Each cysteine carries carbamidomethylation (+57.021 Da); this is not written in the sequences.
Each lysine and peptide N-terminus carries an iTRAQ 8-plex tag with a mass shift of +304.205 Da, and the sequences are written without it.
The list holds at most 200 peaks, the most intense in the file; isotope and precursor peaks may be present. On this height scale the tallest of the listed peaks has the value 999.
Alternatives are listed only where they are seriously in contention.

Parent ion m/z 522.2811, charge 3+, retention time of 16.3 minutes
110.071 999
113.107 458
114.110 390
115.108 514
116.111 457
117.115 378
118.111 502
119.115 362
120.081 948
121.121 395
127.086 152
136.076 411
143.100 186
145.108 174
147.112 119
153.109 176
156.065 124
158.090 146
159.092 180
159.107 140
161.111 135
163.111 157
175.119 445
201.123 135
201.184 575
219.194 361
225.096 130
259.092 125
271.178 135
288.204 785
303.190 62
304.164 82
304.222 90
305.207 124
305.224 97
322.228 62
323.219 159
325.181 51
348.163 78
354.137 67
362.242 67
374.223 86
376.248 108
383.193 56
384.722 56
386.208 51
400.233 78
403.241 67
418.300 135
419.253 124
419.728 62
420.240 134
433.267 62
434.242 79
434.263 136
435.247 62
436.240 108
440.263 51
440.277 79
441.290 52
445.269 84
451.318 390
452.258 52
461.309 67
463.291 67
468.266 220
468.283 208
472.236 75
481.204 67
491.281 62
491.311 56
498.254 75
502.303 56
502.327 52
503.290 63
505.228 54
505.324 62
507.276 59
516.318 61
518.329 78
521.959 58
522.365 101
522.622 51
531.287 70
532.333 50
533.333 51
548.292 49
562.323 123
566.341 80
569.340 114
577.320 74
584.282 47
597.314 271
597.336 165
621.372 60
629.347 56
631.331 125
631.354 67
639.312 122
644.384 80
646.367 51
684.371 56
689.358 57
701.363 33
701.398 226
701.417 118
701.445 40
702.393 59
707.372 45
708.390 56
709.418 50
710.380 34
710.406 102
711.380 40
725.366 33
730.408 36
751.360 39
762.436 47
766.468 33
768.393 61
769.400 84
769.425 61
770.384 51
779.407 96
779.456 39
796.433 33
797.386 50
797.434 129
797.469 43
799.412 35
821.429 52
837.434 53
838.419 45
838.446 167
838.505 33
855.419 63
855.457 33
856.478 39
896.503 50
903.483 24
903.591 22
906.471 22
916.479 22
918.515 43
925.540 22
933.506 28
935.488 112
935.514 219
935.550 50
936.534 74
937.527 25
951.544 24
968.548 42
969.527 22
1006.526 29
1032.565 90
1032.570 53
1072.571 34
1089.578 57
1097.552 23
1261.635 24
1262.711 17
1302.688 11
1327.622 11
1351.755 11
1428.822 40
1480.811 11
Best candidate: YELSHEVDLR, probability 99%
Formula: C62[13C]7H109N18[15N]O22 | Share of listed intensity explained: 40% | Bonds covered: 8 of 9 | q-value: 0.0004 | From protein: Lectin (Ahy_B09g098987, A0A444XSL0) | Position in protein: 213-222 | Protein's organism: Arachis hypogaea | Order not fixed by the main ion series: V7-D8
Annotation: 110.071 immonium H; 113.107 reporter; 114.110 reporter; 115.108 reporter; 116.111 reporter; 117.115 reporter; 118.111 reporter; 119.115 reporter; 121.121 reporter; 136.076 immonium Y; 158.090 y(1)-NH3; 175.119 y(1); 271.178 y(2)-NH3; 288.204 y(2); 386.208 y(3)-NH3; 440.277 a(1); 468.283 b(1); 481.204 int. HEVD; 502.303 y(4); 597.314 b(2); 631.331 y(5); 639.312 b(8)^2+; 710.406 b(3); 751.360 y(6)-NH3; 768.393 y(6); 797.434 b(4); 837.434 y(7)-H2O; 838.419 y(7)-NH3; 855.419 y(7); 916.479 b(5)-H2O; 1097.552 y(9)

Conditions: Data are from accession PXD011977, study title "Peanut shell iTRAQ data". Organism: Arachis hypogaea. Sample details: run type: fraction series; material: shell; extract: high-pH reversed-phase peptide fraction; itraq channels: mixed treatment conditions. Proteins were digested with trypsin. Recorded on TripleTOF 5600.